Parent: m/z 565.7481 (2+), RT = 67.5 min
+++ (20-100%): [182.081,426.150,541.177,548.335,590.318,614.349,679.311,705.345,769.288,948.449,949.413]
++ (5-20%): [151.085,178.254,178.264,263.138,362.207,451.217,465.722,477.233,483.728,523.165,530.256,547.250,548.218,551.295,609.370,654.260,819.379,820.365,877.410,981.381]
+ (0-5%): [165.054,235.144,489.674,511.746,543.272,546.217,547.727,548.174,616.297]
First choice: YVVDLDDEY
ID confidence: 99%
Mods: none
Elemental formula: C51H71N9O20
Precursor error: +0.1 ppm
Cleavages seen: 7 of 8
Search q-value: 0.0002
Organism: Homo sapiens
Precursor neutral mass: 1129.482 Da
Explained peaks:
* 182.081 = y1
* 235.144 = a2
* 263.138 = b2
* 362.207 = b3
* 426.150 = y3
* 477.233 = b4
* 523.165 = y4-H2O
* 541.177 = y4
* 590.318 = b5
* 654.260 = y5
* 705.345 = b6
* 769.288 = y6
* 820.365 = b7
* 949.413 = b8

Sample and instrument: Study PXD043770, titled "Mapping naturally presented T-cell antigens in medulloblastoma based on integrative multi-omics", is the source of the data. The sample derives from Homo sapiens. The sample: material: brain tumor tissue; clinical group: medulloblastoma; extract: HLA class I immunoprecipitation (W6/32). These peptides were analyzed without prior protease digestion. The fragmentation method was CID, and the measurements were made on Orbitrap Fusion Lumos.